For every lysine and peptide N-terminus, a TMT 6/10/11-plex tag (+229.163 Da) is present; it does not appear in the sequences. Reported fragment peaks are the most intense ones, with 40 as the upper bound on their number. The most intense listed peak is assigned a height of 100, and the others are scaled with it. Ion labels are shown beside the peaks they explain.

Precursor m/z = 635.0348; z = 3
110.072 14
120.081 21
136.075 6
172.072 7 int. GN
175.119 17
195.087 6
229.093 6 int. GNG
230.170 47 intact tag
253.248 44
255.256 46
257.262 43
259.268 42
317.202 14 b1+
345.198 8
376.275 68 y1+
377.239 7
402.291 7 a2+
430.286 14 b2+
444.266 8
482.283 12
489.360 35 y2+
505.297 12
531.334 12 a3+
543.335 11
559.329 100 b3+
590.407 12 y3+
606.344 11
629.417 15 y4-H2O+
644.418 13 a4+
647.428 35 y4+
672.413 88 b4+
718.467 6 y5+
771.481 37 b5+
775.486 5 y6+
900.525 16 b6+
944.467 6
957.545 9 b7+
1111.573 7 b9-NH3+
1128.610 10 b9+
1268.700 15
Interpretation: SIEIVEGNGGAGTIK [99%]
Formula: C77[13C]8H145N19[15N]2O27 | Calculated mass: 1902.0828 Da | Error: -0.1 ppm | Share of listed intensity explained: 63% | Bond coverage: 13 of 14 | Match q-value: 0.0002 | Precursor neutral mass: 1902.083 Da

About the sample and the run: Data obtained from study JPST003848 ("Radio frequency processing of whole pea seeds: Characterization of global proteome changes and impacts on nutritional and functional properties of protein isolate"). Sample organism: Lathyrus oleraceus subsp. oleraceus. The sample: material: seed protein isolate. Enzyme: trypsin. Acquisition was done on Q Exactive.